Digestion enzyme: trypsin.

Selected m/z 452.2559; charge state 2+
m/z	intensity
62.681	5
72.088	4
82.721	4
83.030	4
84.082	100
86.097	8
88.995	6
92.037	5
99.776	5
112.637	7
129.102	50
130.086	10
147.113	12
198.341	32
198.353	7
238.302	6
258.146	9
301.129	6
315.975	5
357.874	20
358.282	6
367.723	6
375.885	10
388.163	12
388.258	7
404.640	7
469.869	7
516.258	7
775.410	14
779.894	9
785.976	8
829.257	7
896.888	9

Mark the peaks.
84.08 is K-17 immonium, 86.10 is L/I immonium, 129.10 is y1-18, 130.09 is y1-17, 147.11 is y1, 258.15 is y2-17, 388.26 is y3, 516.26 is b4, 775.41 is y6

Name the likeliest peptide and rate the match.
  KSYHIQK (90%)

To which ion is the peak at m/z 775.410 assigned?
The ion at m/z 775.410 is y6, corresponding to the last 6 residues (SYHIQK), charge 1+.

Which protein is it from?
Large ribosomal subunit protein eL37 (RPL37, O44125), residues 25 to 31.

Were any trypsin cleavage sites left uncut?
1 altogether: after K1.

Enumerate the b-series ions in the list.
b4.